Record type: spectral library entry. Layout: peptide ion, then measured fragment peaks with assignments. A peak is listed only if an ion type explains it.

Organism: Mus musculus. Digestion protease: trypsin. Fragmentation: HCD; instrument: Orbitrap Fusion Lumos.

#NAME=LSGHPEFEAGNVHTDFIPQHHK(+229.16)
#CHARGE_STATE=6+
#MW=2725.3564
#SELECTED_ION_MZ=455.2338
120.081; 100 = imm. F
167.093; 8 = int(GH-CO)
173.128; 5 = a2
195.088; 8 = int(GH)
199.108; 5 = int(PE-CO)
221.103; 7 = int(HT-H2O)
226.119; 14 = int(PQ)
227.103; 11 = int(PE)
230.170; 27 = whole tag
237.135; 6 = int(VH)
239.114; 6 = int(HT)
257.171; 31 = y2(2+)
264.109; 8 = int(SGH-H2O)
275.125; 9 = int(HH)
282.120; 26 = int(SGH)
292.507; 7 = y5(3+)
325.701; 49 = y3(2+)
336.131; 6 = int(HTD-H2O)
354.141; 18 = int(HTD)
363.178; 16 = int(PQH)
367.209; 20 = a4
374.172; 6 = int(PEF)
376.276; 73 = y1
381.217; 7 = y4-NH3(2+)
395.204; 17 = b4
438.257; 71 = y5(2+)
503.214; 7 = int(PEFE)
513.335; 99 = y2
621.299; 10 = b6
650.394; 27 = y3
740.373; 5 = a7
768.368; 11 = b7
787.356; 5 = b15-H2O(2+)
787.856; 6 = b15-H2O(2+) 13C
796.362; 14 = b15(2+)
875.505; 9 = y5
897.411; 10 = b8
1139.513; 8 = b11
1238.580; 8 = b12
//
Confidence: 99%

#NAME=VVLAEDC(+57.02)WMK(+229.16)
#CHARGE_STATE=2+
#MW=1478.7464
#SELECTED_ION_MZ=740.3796
133.043; 7 = imm. C(cam)
157.134; 14 = int(LA-CO)
159.092; 8 = imm. W
171.149; 58 = a2
173.092; 4 = int(AE-CO)
185.128; 17 = int(LA)
185.165; 6 = int(VL-CO)
199.144; 68 = b2
201.087; 12 = int(AE)
213.160; 7 = int(VL)
230.170; 57 = whole tag
245.077; 5 = int(ED)
276.065; 7 = int(DC(+57.02))
284.197; 5 = int(VLA)
312.228; 19 = b3
314.171; 7 = int(LAE)
316.114; 8 = int(AED)
376.276; 100 = y1
383.265; 5 = b4
387.097; 7 = int(EDC(+57.02)-H2O)
405.107; 4 = int(EDC(+57.02))
429.198; 4 = int(LAED)
507.316; 95 = y2
693.395; 51 = y3
853.426; 48 = y4
968.452; 48 = y5
1079.485; 12 = y6-H2O
1097.494; 35 = y6
1168.531; 35 = y7
1281.615; 20 = y8
//
Confidence: 99%

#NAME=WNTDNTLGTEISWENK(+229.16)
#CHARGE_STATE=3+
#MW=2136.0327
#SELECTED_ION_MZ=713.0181
159.092; 83 = imm. W
215.139; 5 = int(TL)
230.170; 75 = whole tag
231.097; 5 = int(TE)
246.124; 21 = int(SW-CO)
274.119; 13 = int(SW)
284.103; 13 = b2-NH3
301.130; 6 = b2
331.125; 7 = int(NTD)
376.276; 100 = y1
394.710; 5 = y4-NH3(2+)
473.292; 14 = y2-NH3
490.319; 90 = y2
500.176; 5 = b4-NH3
601.352; 17 = y3-H2O
602.335; 9 = y3-NH3
619.361; 95 = y3
715.269; 10 = b6-NH3
732.294; 8 = b6
805.440; 48 = y4
828.350; 5 = b7-NH3
874.460; 6 = y5-H2O
875.448; 6 = y5-NH3
892.472; 58 = y5
1005.555; 9 = y6
//
Confidence: 99%